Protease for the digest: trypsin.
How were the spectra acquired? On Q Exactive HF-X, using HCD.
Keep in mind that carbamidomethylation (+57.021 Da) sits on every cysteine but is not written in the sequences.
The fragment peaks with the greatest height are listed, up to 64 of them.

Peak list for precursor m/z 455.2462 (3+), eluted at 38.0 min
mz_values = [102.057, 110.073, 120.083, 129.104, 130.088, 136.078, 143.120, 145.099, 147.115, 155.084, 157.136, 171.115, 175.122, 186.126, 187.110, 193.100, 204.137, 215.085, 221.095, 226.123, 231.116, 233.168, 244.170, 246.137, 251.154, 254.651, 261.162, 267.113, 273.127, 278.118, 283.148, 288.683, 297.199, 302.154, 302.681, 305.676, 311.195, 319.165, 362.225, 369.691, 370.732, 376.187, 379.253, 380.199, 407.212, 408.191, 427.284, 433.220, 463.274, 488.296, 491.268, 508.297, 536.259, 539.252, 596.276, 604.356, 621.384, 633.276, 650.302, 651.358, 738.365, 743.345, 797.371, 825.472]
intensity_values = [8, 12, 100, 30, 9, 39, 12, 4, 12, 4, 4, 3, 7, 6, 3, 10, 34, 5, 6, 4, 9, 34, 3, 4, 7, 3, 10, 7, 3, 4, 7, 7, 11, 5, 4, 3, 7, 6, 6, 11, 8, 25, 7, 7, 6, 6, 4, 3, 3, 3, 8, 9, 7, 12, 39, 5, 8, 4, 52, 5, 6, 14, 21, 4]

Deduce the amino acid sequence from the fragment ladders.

With m/z 455.2462 and charge 3+, the precursor has a neutral mass of 1362.717 Da.

y series, read from the C-terminus, beginning at water plus a proton (19.018):
y1 147.115: +128.097 = K
y2 204.137: +57.022 = G
y3 319.165: +115.028 = D
y4 376.187: +57.022 = G
y5 539.252: +163.065 = Y
y6 596.276: +57.024 = G
y7 743.345: +147.069 = F
Subtract the last y ion from the whole peptide (MH+): 620.38 = a stretch that the mass alone does not identify

b series, read from the N-terminus, beginning at a proton (1.007):
b(n) 379.253: +378.246 = a stretch that the mass alone does not identify
b(n) 508.297: +129.044 = E
b(n) 621.384: +113.087 = L/I
b(n) 825.472: +204.088 = a gap (could be F + G, in either order)

Partial sequence: [gap 378.246]ELFGYGDGK. Each L may be isoleucine.

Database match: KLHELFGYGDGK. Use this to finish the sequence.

Gap 378.246 -> KLH (378.238)
Peptide mass: 1362.693 Da (calculated).

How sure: very high, 99%
Identified fragments: immonium E = 102.06 | immonium H = 110.07 | immonium F = 120.08 | y1-H2O = 129.10 | y1-NH3 = 130.09 | immonium Y = 136.08 | y1 = 147.12 | y2-H2O = 186.13 | y2-NH3 = 187.11 | GY-CO internal = 193.10 | y2 = 204.14 | GY internal = 221.10 | LF-CO internal = 233.17 | b4-NH3^2 = 246.14 | LH internal = 251.15 | b4^2 = 254.65 | LF internal = 261.16 | HE internal = 267.11 | GYG internal = 278.12 | b5-NH3^2 = 302.68 | b5^2 = 311.20 | y3 = 319.17 | b3-NH3 = 362.23 | y4 = 376.19 | b3 = 379.25 | LHE internal = 380.20 | b4-NH3 = 491.27 | b4 = 508.30 | y5 = 539.25 | y6 = 596.28 | b5-NH3 = 604.36 | b5 = 621.38 | y7 = 743.35 | b7 = 825.47